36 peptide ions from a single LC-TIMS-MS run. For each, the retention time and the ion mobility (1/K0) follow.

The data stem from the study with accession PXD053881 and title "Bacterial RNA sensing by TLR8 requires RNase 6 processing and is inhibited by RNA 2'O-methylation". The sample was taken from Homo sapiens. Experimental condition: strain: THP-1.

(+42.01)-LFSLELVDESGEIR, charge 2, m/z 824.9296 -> 1/K0 1.048, RT 91.4 min
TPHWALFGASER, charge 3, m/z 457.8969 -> 1/K0 0.750, RT 51.6 min
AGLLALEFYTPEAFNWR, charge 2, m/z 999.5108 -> 1/K0 1.191, RT 91.4 min
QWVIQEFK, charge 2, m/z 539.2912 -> 1/K0 0.875, RT 60.2 min
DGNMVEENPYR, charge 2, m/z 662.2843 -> 1/K0 0.927, RT 27.3 min
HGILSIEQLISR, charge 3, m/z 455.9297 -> 1/K0 0.787, RT 71.5 min
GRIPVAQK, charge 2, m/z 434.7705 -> 1/K0 0.772, RT 6.8 min
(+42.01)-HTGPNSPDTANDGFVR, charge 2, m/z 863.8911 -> 1/K0 1.051, RT 28.7 min
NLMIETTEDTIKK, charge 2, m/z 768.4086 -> 1/K0 1.035, RT 40.3 min
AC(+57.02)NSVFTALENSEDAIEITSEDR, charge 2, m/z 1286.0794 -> 1/K0 1.325, RT 91.0 min
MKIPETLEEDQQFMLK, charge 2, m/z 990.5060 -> 1/K0 1.166, RT 70.1 min
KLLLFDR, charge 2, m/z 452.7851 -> 1/K0 0.831, RT 42.6 min
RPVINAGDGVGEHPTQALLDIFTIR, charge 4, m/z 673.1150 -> 1/K0 0.923, RT 83.0 min
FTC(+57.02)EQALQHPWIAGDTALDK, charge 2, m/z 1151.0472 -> 1/K0 1.279, RT 65.1 min
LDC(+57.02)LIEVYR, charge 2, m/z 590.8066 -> 1/K0 0.910, RT 58.5 min
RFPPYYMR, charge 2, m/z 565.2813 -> 1/K0 0.918, RT 32.6 min
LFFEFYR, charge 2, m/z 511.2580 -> 1/K0 0.834, RT 75.8 min
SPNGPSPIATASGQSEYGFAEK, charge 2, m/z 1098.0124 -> 1/K0 1.169, RT 50.8 min
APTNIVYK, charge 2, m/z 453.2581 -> 1/K0 0.808, RT 16.8 min
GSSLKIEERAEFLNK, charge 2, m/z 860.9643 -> 1/K0 1.149, RT 49.6 min
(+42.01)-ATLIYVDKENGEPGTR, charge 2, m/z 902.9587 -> 1/K0 1.110, RT 55.6 min
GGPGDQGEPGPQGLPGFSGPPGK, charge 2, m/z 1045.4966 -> 1/K0 1.127, RT 57.4 min
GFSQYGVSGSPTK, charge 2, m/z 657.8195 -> 1/K0 0.929, RT 27.0 min
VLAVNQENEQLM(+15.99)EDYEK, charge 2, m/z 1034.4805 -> 1/K0 1.150, RT 45.6 min
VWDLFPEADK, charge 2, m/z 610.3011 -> 1/K0 0.883, RT 73.3 min
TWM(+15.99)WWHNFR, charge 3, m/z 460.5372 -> 1/K0 0.738, RT 67.1 min
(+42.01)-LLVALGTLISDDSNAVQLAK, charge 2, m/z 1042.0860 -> 1/K0 1.333, RT 95.3 min
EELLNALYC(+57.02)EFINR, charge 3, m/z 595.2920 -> 1/K0 0.861, RT 90.5 min
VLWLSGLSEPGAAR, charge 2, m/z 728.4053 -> 1/K0 0.979, RT 74.0 min
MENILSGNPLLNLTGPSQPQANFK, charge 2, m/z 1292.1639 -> 1/K0 1.337, RT 86.6 min
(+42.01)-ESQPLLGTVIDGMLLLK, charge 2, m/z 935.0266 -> 1/K0 1.146, RT 95.3 min
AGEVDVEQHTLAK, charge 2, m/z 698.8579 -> 1/K0 0.985, RT 17.7 min
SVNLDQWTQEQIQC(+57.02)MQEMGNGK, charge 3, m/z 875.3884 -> 1/K0 0.926, RT 83.9 min
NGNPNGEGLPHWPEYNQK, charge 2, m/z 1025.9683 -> 1/K0 1.176, RT 44.9 min
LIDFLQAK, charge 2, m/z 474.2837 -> 1/K0 0.810, RT 61.2 min
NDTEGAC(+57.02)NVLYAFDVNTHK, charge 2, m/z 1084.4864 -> 1/K0 1.192, RT 66.9 min